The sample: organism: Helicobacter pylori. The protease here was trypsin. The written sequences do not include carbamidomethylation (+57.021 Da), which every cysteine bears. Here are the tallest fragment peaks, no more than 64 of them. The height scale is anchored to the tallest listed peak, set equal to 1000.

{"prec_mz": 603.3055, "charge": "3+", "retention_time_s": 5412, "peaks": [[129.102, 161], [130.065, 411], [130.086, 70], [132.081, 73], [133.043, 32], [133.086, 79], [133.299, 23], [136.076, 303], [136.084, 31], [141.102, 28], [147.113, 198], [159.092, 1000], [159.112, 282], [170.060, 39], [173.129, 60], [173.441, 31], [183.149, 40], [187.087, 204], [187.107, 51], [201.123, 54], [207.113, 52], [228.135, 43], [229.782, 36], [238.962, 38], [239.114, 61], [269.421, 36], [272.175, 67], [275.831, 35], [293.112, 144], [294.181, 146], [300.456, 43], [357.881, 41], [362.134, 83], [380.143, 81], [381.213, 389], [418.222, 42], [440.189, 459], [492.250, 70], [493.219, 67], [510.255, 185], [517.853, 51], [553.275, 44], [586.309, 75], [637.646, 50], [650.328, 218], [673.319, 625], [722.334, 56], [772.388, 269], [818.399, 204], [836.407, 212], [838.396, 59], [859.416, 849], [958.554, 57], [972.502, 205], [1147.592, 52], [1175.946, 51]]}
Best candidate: SNHTPLWLSVYESFK
Estimated confidence: 99%
Formula: C85H122N20O24
Monoisotopic mass: 1806.8941 Da
Share of listed intensity explained: 75%
Bond coverage: 10 of 14
Source protein: Bifunctional enzyme IspD/IspF (ispDF, O25664)
Residues: 60-74
Organism: Helicobacter pylori
Residues the ladder does not order: S1-T4, P5-L6
Ion assignments:
y1-H2O 129.102
y1-NH3 130.086
imm Y 136.076
y1 147.113
imm W 159.092
int. SV-CO 159.112
int. LS-CO 173.129
int. SV 187.107
int. LS 201.123
int. HT 239.114
int. YE 293.112
y2 294.181
int. YES-H2O 362.134
int. YES 380.143
y3 381.213
b4 440.189
y4 510.255
b6 650.328
y5 673.319
y6 772.388
b7-H2O 818.399
b7 836.407
y7 859.416
y8 972.502